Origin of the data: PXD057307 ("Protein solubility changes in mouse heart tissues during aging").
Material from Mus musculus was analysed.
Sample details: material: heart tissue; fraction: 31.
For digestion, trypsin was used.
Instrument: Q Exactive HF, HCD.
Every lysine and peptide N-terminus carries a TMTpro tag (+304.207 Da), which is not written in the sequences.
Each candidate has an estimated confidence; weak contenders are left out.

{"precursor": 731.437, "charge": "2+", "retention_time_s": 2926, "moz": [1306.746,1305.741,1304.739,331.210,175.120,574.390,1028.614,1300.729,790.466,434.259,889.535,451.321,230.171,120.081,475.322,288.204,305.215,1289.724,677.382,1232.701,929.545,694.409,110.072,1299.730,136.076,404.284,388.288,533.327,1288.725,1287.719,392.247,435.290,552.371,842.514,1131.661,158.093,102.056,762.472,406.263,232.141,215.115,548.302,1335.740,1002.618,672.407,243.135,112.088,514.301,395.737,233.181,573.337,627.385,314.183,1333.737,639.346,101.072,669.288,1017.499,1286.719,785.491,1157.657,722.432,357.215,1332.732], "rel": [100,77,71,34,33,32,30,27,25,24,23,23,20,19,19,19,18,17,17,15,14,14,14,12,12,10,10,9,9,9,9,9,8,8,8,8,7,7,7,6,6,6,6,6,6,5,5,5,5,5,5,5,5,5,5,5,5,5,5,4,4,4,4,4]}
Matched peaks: {"y1": 175.120, "y2": 232.141, "y3": 331.210, "y5": 573.337, "y6": 672.407, "y7": 785.491, "y8": 842.514, "y9": 929.545, "y10": 1028.614, "b1": 434.259, "b2": 533.327, "b4": 677.382, "b5": 790.466, "b6": 889.535, "b7": 1002.618, "b8": 1131.661, "y1-NH3": 158.093, "y2-NH3": 215.115, "y3-NH3": 314.183, "a1": 406.263, "a5": 762.472, "p-H2O^2": 722.432, "int. VSGI": 357.215, "imm. E": 102.056, "imm. R-NH3": 112.088, "whole tag": 305.215}
Candidate peptides:
* EVSGIVLEVGR	0.99
Formula: C58[13C]7H113N15[15N]2O20
Theoretical neutral mass: 1460.8523 Da
Share of listed intensity explained: 34%
Bond coverage: 10 of 10
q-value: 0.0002
Protein's organism: Mus musculus
Measured neutral mass: 1460.859 Da
Stretches of unproven order: none